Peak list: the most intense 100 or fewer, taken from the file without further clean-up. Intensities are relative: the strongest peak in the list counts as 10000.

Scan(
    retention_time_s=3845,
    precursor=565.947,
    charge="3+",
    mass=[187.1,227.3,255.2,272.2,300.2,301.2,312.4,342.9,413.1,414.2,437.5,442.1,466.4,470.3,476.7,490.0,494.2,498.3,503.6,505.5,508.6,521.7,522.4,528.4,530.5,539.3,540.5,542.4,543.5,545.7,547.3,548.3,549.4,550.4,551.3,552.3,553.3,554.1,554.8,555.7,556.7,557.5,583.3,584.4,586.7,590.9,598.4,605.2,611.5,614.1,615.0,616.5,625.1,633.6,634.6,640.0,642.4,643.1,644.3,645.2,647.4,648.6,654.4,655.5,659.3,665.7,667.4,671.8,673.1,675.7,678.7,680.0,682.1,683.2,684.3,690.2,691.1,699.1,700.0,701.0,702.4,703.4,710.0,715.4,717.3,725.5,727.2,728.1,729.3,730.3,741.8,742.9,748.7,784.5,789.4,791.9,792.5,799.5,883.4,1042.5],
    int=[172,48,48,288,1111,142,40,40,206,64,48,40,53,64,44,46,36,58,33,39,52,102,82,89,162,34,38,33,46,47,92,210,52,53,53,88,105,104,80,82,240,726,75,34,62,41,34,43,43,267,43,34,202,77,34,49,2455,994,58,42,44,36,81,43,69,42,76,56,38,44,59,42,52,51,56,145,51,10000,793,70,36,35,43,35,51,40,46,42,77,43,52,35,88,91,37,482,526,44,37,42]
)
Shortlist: {"IWLGLANEDDAWHR": "strong"}
Modifications: none; Calculated mass: 1694.8165 Da; Bond coverage: 5 of 13; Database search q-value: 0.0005; Neutral mass: 1694.819 Da; Residues whose order the peaks leave open: A6-R14
Peak annotations:
y12 2+	699.1
y11 2+	642.4
b2	300.2
y9 2+	557.5
y13 2+	791.9
a2	272.2
y10 2+	614.1
y9-H2O 2+	548.3
b3	413.1
b3 isotope	414.2

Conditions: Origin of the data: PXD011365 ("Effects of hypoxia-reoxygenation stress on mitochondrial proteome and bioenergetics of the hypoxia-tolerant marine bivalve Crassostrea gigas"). Taxon: Magallana gigas. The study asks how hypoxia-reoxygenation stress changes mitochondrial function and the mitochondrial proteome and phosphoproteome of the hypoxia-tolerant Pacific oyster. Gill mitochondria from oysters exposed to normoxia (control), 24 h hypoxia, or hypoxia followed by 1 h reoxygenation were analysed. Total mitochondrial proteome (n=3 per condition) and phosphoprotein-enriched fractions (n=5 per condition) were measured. Sample details: material: gill mitochondria. Protease used: trypsin. Fragmented by CID. Fragments were measured at unit resolution, so match them within 0.5 m/z.